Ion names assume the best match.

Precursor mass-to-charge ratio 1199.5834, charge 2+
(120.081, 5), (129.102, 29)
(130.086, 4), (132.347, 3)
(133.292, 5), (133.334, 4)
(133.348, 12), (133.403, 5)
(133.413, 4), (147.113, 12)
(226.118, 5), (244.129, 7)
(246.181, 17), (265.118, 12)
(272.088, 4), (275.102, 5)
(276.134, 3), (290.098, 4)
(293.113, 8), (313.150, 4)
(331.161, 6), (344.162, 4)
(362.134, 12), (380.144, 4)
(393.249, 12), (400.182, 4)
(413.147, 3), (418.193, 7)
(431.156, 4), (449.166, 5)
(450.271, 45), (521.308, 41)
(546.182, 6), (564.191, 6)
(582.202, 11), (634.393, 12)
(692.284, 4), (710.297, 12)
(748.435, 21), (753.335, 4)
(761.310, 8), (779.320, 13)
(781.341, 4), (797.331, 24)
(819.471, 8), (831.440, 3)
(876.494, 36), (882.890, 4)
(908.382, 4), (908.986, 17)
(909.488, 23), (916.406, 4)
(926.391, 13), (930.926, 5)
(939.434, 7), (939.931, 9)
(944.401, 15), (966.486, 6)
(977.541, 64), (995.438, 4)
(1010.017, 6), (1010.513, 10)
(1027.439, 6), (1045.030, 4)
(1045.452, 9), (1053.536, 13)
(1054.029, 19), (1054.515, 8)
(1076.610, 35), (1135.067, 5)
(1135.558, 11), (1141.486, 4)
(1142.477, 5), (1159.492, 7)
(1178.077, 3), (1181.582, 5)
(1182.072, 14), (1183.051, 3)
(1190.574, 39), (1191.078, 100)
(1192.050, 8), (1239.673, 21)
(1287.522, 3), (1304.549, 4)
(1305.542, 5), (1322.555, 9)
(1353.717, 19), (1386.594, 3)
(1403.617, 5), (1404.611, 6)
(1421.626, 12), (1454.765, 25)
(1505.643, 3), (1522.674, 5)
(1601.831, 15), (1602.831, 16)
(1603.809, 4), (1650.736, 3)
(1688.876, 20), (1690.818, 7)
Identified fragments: {"147.113": "y1 +K", "246.181": "y2 +V", "393.249": "y3 +F", "450.271": "y4 +G", "521.308": "y5 +A", "634.393": "y6 +I", "748.435": "y7 +N", "819.471": "y8 +A", "876.494": "y9 +G", "977.541": "y10 +T", "1076.610": "y11 +V", "1239.673": "y12 +Y", "1353.717": "y13 +N", "1454.765": "y14 +T", "1601.831": "y15 +F", "1688.876": "y16 +S", "908.986": "y17^2 +K", "1010.017": "y19^2 +SD", "1053.536": "y20^2 +S", "1135.067": "y21^2 +Y", "293.113": "b2 +EY", "380.144": "b3 +S", "582.202": "b5 +SD", "710.297": "b6 +K", "797.331": "b7 +S", "944.401": "b8 +F", "1045.452": "b9 +T", "1159.492": "b10 +N", "1322.555": "b11 +Y", "1421.626": "b12 +V", "1522.674": "b13 +T", "1650.736": "b15 +GA", "882.890": "b16^2 +N", "939.434": "b17^2 +I", "129.102": "y1-H2O", "130.086": "y1-NH3", "275.102": "b2-H2O", "362.134": "b3-H2O", "449.166": "b4-H2O", "564.191": "b5-H2O", "692.284": "b6-H2O", "779.320": "b7-H2O", "926.391": "b8-H2O", "1027.439": "b9-H2O", "1141.486": "b10-H2O", "1304.549": "b11-H2O", "1403.617": "b12-H2O", "1505.643": "b13-NH3", "781.341": "b14-H2O^2", "930.926": "b17-NH3^2", "265.118": "a2", "916.406": "a8", "1190.574": "parent-H2O^2", "1191.078": "parent-NH3^2", "244.129": "internal DK", "272.088": "internal SSD-H2O", "276.134": "internal AGF", "290.098": "internal SSD", "313.150": "internal SDK-H2O", "331.161": "internal SDK", "418.193": "internal SSDK", "120.081": "imm F", "909.488": "y17^2+i", "939.931": "b17^2+i", "1010.513": "y19^2+i", "1054.029": "y20^2+i", "1305.542": "b11-H2O+i", "1404.611": "b12-H2O+i", "1602.831": "y15+i"}
Top hit: EYSSDKSFTNYVTGANIAGFVK, probability 99%
Mods: none | Precursor mass error: +1.4 ppm | Intensity explained: 85% | Bond coverage: 20 of 21 | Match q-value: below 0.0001 | Protein match: Glutamate dehydrogenase (Amuc_2051, B2UP90) | Protein positions: 419-440 | Observed mass: 2397.152 Da | Residues whose order the peaks leave open: S4-D5

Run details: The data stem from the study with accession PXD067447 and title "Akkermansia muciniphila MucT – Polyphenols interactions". The specimen is from Akkermansia muciniphila ATCC BAA-835. The sample: strain: MucT (ATCC BAA-835); material: cells; medium: basal medium; treatment: vehicle control; time: 21 h. The peptides result from digestion with trypsin. Tandem mass spectra were obtained on Orbitrap Exploris 480 by means of HCD fragmentation.